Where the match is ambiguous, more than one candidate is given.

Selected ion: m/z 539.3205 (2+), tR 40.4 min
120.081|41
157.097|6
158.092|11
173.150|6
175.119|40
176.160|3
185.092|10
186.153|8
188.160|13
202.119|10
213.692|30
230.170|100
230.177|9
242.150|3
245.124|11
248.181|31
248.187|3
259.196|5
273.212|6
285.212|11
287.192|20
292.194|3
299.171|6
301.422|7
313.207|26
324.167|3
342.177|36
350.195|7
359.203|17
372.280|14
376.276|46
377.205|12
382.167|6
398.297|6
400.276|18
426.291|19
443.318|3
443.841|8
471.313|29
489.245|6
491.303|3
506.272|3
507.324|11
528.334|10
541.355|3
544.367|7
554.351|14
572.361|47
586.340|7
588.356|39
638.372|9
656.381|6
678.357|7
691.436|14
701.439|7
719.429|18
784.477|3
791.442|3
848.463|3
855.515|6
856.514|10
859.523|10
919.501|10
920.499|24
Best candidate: (+229.16)-GLATFPSR (90%)
Mods: a TMT 6/10/11-plex tag on the N-terminus
Theoretical neutral mass: 1076.6181 Da
Backbone bonds with an ion: 6 of 7
Protein match: Transcription factor Gibbin (Ahdc1, Q6PAL7)
Taxon: Mus musculus
Measured neutral mass: 1076.626 Da
Matched peaks:
  175.12 y1
  359.20 y3
  506.27 y4
  678.36 y6
  791.44 y7
  287.19 b1
  400.28 b2
  471.31 b3
  572.36 b4
  719.43 b5
  158.09 y1-NH3
  245.12 y2-NH3
  342.18 y3-NH3
  489.25 y4-NH3
  554.35 b4-H2O
  259.20 a1
  372.28 a2
  443.32 a3
  544.37 a4
  691.44 a5
  120.08 imm(F)
  230.17 tag ion

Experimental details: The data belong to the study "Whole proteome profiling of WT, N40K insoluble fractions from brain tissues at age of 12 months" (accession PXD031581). Sample from Mus musculus. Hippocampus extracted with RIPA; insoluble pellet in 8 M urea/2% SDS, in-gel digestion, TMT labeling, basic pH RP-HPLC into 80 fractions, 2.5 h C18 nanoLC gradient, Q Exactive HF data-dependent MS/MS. Conditions of this sample: run type: fraction series; material: hippocampus; time: 12 months of age; extract: RIPA-insoluble fraction (8 M urea, 2% SDS); tmt mix: wild type and N40K transgenic; fraction: 15. Digestion of the proteins employed trypsin. Spectra were acquired by HCD fragmentation; the instrument was Q Exactive HF.